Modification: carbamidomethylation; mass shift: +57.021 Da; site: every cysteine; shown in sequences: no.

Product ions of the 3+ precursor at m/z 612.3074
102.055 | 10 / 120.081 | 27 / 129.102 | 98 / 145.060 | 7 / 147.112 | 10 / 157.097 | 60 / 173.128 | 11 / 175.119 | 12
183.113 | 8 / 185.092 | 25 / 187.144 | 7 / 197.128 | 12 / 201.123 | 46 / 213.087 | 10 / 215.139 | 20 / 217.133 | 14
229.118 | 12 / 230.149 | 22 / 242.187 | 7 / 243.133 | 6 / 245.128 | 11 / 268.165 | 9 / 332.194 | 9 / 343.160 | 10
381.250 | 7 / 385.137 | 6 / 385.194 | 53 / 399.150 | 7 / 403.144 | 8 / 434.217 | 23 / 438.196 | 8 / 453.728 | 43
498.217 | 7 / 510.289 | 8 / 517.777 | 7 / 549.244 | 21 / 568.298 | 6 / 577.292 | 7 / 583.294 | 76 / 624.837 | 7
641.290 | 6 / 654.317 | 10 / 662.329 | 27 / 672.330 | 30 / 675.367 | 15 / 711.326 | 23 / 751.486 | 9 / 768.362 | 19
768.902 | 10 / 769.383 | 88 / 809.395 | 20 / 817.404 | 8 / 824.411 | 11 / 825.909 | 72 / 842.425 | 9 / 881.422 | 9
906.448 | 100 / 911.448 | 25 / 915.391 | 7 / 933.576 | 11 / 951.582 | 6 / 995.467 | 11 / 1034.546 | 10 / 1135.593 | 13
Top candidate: SPN[Deamidated]GETLTKPFLDVCR
Probability: 90%
Elemental formula: C79H127N21O27S
Monoisotopic mass: 1833.8931 Da
Precursor mass error: +4.0 ppm
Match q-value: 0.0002
Source protein: Glycolipid transfer protein domain-containing protein (AXG93_4332s1210, A0A176W3L3)
Residues: 18-33
Measured neutral mass: 1833.900 Da
Stretches of unproven order: N3-E5, V14-C15
Fragment matches: y7 (906.448), y15^3 (583.294), y14^2 (825.909), a2 (157.097), y7^2 (453.728), imm(F) (120.081), y5 (662.329), b9-H2O (911.448), b2 (185.092), y3 (434.217), y4 (549.244), y6 (809.395), y11^2 (675.367), y9 (1135.593), y1 (175.119), y8 (1034.546), imm(E) (102.055), y14-NH3^2 (817.404), int N[Deamidated]GET (403.144), y8^2 (517.777), y10^2 (624.837), int PN[Deamidated]GE (399.150), y9^2 (568.298)

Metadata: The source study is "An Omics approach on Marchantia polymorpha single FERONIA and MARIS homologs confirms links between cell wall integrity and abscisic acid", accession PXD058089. Species sampled: Marchantia polymorpha. Experimental condition: run type: fraction series; material: thallus with rhizoids; pooled conditions: Tak-1, Tak-2, Mpfer-1, Mpmri-1; extract: strong cation exchange fractionation; fraction: SCX fraction 7. Digestion enzyme: trypsin. Instrument used: Q Exactive Plus. Fragmentation used: HCD.